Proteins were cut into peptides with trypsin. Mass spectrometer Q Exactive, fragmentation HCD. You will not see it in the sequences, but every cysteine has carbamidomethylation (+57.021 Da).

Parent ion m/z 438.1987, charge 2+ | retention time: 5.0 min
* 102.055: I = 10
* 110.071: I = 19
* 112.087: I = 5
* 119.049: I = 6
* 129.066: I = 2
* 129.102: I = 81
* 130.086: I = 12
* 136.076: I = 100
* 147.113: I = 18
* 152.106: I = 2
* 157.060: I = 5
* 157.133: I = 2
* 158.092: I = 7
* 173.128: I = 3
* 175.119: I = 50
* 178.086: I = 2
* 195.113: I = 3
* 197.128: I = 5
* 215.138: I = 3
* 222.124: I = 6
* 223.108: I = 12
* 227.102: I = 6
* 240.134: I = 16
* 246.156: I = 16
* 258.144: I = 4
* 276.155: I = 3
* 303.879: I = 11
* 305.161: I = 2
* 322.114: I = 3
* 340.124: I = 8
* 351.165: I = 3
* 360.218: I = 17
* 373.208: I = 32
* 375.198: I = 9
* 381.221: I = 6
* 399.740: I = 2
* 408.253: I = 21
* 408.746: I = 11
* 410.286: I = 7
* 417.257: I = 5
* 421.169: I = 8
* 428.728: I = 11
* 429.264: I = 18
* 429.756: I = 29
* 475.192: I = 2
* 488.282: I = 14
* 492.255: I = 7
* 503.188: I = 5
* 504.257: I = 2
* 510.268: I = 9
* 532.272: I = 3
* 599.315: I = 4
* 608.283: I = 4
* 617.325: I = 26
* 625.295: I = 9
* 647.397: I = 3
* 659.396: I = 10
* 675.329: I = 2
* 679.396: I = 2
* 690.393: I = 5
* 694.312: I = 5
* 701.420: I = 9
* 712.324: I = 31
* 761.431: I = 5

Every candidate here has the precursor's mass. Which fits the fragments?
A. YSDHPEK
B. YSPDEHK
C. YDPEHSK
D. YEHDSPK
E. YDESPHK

The answer is A. Ion matches (b and y): 7 for A, 3 for B, 2 for C, 2 for D and 3 for E.

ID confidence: 99%
Interpreted peaks: 102.055 is immonium E, 110.071 is immonium H, 129.102 is y1-H2O, 130.086 is y1-NH3, 136.076 is immonium Y, 147.113 is y1, 223.108 is a2, 258.144 is y2-H2O, 276.155 is y2, 322.114 is internal-SDH-H2O, 340.124 is internal-SDH, 373.208 is y3, 475.192 is a4, 492.255 is y4-H2O, 503.188 is b4, 510.268 is y4, 625.295 is y5, 694.312 is y6-H2O, 712.324 is y6